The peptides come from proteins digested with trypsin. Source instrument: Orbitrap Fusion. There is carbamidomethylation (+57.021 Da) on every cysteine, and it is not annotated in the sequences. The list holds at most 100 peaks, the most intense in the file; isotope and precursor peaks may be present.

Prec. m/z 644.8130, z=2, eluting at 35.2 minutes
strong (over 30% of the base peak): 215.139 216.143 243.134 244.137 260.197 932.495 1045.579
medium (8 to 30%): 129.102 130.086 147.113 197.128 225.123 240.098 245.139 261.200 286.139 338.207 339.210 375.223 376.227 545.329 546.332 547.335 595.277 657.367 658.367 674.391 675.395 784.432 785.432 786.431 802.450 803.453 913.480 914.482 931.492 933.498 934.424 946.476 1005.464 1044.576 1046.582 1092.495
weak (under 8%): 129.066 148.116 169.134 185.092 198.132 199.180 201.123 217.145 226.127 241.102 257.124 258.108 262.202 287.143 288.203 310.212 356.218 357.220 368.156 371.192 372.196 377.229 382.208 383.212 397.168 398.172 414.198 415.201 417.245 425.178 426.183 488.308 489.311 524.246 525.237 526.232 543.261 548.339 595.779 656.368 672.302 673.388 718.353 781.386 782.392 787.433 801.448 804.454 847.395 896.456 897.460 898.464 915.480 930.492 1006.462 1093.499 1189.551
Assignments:
  288.20 y2 +LR
  417.25 y3 +E
  718.35 y5 +WD
  847.40 y6 +E
  934.42 y7 +S
  1005.46 y8 +A
  1092.50 y9 +S
  1189.55 y10 +P
  595.28 y10^2+
  197.13 b2 +VP
  169.13 a2
  198.13 b2 iso1
  595.78 y10^2+ iso1
  1006.46 y8 iso1
  1093.50 y9 iso1
Top candidate: VPSASEWDELR
Posterior probability: 90%
Modified residues: none
Theoretical neutral mass: 1287.6095 Da
Precursor mass error: +1.5 ppm
Intensity explained: 11%
Bonds covered: 8 of 10
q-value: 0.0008
Measured neutral mass: 1287.611 Da
Order taken from the database: W7-D8, L10-R11
Probably mixed in: ELLEQQGIDIK/2 at m/z 643.35, with y1 147.11, b2 243.13, y2 260.20, b3 356.22, y3 375.22, y4 488.31, y5 545.33, y6 673.39, y7 801.45, y8 930.49